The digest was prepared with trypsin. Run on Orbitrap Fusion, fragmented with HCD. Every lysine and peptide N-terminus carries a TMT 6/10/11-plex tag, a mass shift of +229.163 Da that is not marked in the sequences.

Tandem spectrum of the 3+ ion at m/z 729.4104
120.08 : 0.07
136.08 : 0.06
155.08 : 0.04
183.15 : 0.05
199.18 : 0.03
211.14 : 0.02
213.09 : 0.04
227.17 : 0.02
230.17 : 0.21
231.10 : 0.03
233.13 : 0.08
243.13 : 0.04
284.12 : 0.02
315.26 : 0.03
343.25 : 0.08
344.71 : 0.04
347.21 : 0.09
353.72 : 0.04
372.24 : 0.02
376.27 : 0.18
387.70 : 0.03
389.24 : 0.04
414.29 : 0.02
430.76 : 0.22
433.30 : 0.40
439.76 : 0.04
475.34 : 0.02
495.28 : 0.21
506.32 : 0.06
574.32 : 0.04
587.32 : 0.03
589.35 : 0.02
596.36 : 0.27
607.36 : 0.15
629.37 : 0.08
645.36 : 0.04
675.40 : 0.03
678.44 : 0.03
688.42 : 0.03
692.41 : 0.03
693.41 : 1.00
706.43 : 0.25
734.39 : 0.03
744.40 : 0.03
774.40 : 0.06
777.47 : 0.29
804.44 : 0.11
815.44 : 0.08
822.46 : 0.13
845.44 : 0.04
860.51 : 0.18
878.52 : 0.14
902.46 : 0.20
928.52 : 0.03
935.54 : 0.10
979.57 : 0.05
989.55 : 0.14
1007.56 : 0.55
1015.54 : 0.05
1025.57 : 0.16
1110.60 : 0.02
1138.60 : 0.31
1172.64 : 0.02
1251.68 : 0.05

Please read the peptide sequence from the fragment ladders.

A precursor at m/z 729.4104 with charge 3+ means a neutral mass of 2185.209 Da.

Starting from water plus a proton (19.018), the y series reads from the C-terminus:
y1 376.27: +357.25 = K(+229.16)
y2 433.30: +57.03 = G
y3 596.36: +163.06 = Y
y4 693.41: +97.05 = P
y5 822.46: +129.05 = E
y6 935.54: +113.08 = L/I
Last y ion to whole peptide (MH+): 1250.68 = an unresolved gap

b ions in order from the N-terminus, measured from a proton (1.007):
b1 343.25: +342.24 = L/I with the terminal +229.16
b2 506.32: +163.07 = Y
b3 607.36: +101.04 = T
b4 706.43: +99.07 = V
b5 777.47: +71.04 = A
b6 878.52: +101.05 = T
b7 1007.56: +129.04 = E
b8 1138.60: +131.04 = M
b9 1251.68: +113.08 = L/I

Matched to LYTVATEMILEPYGK, 2185.211 Da calc. Caveat: nothing in these steps tells L from I.

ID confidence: very strong, 99%
Peak annotations: {"376.27": "y1", "433.30": "y2", "596.36": "y3", "693.41": "y4", "347.21": "y4++", "822.46": "y5", "935.54": "y6", "343.25": "b1", "506.32": "b2", "607.36": "b3", "706.43": "b4", "777.47": "b5", "878.52": "b6", "1007.56": "b7", "1138.60": "b8", "1251.68": "b9", "675.40": "y4-H2O", "804.44": "y5-H2O", "589.35": "b3-H2O", "688.42": "b4-H2O", "860.51": "b6-H2O", "989.55": "b7-H2O", "315.26": "a1", "678.44": "a4", "979.57": "a7", "1110.60": "a8", "199.18": "internal IL-CO", "213.09": "internal TE-H2O", "227.17": "internal IL", "231.10": "internal TE", "243.13": "internal LE", "136.08": "immonium Y", "230.17": "whole tag"}